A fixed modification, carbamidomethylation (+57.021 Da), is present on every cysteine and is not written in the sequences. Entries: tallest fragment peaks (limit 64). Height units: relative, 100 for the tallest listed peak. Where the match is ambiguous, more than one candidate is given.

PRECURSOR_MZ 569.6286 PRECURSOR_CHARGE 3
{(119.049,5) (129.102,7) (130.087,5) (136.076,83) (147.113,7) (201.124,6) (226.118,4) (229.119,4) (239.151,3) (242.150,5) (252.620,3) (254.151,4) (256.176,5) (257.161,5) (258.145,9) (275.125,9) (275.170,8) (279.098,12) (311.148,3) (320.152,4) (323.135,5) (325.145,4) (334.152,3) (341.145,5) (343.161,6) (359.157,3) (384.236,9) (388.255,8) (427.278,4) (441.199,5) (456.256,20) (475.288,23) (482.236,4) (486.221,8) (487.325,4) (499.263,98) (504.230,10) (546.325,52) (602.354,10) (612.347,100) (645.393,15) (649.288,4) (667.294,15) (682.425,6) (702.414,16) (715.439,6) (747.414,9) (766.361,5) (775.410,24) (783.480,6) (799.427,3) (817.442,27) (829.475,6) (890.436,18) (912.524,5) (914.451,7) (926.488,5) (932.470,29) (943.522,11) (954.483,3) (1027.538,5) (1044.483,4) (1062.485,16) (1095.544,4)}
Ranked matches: {"RVQDLYDN(deam)GVASLQK": "almost certain, 99%"}
Elemental formula: C73H119N21O26
Precursor error: +0.3 ppm
Bond coverage: 13 of 14
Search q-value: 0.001
Protein's organism: Helicobacter pylori
Observed mass: 1705.864 Da
Fragment annotation: 147.11 (y(1)); 275.17 (y(2)); 388.26 (y(3)); 475.29 (y(4)); 546.33 (y(5)); 645.39 (y(6)); 702.41 (y(7)); 817.44 (y(8)); 932.47 (y(9)); 256.18 (b(2)); 384.24 (b(3)); 499.26 (b(4)); 612.35 (b(5)); 775.41 (b(6)); 890.44 (b(7)); 1062.49 (b(9)); 129.10 (y(1)-H2O); 130.09 (y(1)-NH3); 257.16 (y(2)-H2O); 258.15 (y(2)-NH3); 799.43 (y(8)-H2O); 914.45 (y(9)-H2O); 239.15 (b(2)-NH3); 482.24 (b(4)-NH3); 1044.48 (b(9)-H2O); 747.41 (a(6)); 201.12 (int(SL)); 229.12 (int(DL)); 242.15 (int(LQ)); 279.10 (int(YD)); 343.16 (int(VQD)); 136.08 (imm(Y))

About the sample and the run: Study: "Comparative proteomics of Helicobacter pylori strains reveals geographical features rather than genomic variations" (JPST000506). Recorded for this sample: organism: Helicobacter pylori. Protease for the digest: trypsin.